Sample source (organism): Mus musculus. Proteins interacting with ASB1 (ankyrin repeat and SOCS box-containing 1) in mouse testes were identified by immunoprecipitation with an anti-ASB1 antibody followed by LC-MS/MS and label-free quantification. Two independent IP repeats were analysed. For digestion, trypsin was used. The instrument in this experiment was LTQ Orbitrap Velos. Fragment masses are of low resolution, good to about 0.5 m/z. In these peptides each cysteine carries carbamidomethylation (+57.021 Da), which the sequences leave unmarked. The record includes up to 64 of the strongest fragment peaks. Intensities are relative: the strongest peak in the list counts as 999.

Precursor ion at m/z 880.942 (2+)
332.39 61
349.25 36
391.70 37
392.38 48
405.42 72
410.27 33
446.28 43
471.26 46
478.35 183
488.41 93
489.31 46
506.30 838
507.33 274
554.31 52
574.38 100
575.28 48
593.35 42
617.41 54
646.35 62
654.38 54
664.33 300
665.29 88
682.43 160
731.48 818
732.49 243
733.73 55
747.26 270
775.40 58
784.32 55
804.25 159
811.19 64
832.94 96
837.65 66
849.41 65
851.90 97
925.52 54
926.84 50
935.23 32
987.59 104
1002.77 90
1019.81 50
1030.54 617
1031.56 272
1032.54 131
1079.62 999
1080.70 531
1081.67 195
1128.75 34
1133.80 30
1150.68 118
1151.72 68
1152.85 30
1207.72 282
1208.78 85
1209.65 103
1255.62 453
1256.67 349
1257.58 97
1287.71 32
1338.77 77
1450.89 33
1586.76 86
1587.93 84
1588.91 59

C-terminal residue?
R, arginine.

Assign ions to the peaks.
y4 (506.30), y6 (731.48), y8 (925.52), y10 (1079.62), y11 (1150.68), y12 (1207.72), y13 (1338.77), y15^2 (747.26), y16^2 (775.40), y17^2 (804.25), b7 (554.31), b9 (682.43), b13 (1030.54), b15 (1255.62), b18 (1586.76), y3-17 (392.38), y4-18 (488.41), y5-17 (617.41), y11-17 (1133.80), b8-18 (593.35), b9-18 (664.33), a9 (654.38), y4 M+1 (507.33), b9-18 M+1 (665.29), y6 M+1 (732.49), b13 M+1 (1031.56), y10 M+1 (1080.70), y11 M+1 (1151.72), y12 M+1 (1208.78), b15 M+1 (1256.67), b18 M+1 (1587.93)

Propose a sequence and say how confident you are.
{"PGGGPGMGAPGGHPKPPHR": "99%"}

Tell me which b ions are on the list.
b7, b9, b13, b15 and b18.

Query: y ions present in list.
y4, y6, y8, y10, y11, y12, y13, y15, y16 and y17.

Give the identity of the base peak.
The ion y10 gives the peak at m/z 1079.62; it corresponds to the last 10 residues (PGGHPKPPHR), charge 1+.

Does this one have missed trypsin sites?
Missed sites: 0.